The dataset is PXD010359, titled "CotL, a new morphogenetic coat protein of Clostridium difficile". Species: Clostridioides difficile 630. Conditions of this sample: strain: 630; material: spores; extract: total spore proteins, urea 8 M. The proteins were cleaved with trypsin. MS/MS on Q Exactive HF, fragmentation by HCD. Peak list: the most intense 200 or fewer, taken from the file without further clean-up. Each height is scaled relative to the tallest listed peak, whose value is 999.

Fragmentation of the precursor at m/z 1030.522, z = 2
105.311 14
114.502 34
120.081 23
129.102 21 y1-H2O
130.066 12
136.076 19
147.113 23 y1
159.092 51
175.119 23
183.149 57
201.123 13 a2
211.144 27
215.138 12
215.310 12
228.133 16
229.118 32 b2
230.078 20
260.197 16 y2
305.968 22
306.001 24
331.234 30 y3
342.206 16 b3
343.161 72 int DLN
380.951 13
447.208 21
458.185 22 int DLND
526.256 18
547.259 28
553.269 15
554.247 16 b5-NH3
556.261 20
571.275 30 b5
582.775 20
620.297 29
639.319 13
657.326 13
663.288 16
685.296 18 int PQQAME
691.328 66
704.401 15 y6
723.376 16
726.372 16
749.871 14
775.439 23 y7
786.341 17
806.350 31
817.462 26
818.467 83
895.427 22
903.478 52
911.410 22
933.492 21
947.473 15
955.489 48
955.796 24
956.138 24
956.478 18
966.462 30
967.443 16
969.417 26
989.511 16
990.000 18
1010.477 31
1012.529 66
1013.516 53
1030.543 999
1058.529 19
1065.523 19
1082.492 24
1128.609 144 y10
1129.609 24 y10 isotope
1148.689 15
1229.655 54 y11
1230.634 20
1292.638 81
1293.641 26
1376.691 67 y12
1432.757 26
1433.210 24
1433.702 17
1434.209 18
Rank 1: LDLNDIM(+15.99)TPQQAMEIALK [firm, 99%]
PTMs: oxidation on M7; Calculated mass: 2059.0330 Da; Intensity explained: 19%; Protein: Peptidase propeptide and ypeb domain protein (CD630_16220, Q186H8); Protein positions: 139-156; Taxon: Clostridioides difficile; Observed mass: 2059.029 Da; Order taken from the database: L1-D2, N4-D5, P9-Q11, M13-I15